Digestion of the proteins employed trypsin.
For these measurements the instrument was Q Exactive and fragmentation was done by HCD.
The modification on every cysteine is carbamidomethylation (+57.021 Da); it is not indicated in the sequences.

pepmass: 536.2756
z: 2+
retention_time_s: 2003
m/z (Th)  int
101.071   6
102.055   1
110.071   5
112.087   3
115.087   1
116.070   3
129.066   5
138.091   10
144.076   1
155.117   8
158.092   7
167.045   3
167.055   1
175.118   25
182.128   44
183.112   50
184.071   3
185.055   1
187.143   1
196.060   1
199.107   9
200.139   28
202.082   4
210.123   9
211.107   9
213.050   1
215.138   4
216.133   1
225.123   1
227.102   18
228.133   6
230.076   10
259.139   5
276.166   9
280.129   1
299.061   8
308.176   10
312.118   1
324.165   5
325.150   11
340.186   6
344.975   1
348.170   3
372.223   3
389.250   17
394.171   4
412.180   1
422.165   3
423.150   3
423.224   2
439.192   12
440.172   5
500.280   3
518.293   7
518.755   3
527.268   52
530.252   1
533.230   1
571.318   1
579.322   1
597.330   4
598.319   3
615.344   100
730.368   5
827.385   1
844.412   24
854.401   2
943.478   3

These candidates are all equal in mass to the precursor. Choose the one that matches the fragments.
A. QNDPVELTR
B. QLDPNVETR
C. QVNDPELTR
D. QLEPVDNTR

Candidate C, QVNDPELTR. Ion matches (b and y): 5 for A, 3 for B, 10 for C and 3 for D.

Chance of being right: 99%
Annotated peaks: 101.071 a1+, 102.055 E immonium, 112.087 R-NH3 immonium, 158.092 y1-NH3+, 175.118 y1+, 187.143 internal LT-CO, 199.107 internal PE-CO, 200.139 a2+, 202.082 internal ND-CO, 210.123 b2-H2O+, 211.107 b2-NH3+, 215.138 internal LT, 227.102 internal PE, 228.133 b2+, 230.076 internal ND, 259.139 y2-NH3+, 276.166 y2+, 308.176 y5++, 324.165 b3-H2O+, 325.150 b3-NH3+, 340.186 internal PEL, 372.223 y3-NH3+, 389.250 y3+, 439.192 b4-H2O+, 440.172 b4-NH3+, 500.280 y4-H2O+, 518.293 y4+, 527.268 precursor-H2O++, 597.330 y5-H2O+, 598.319 y5-NH3+, 615.344 y5+, 730.368 y6+, 827.385 y7-NH3+, 844.412 y7+, 943.478 y8+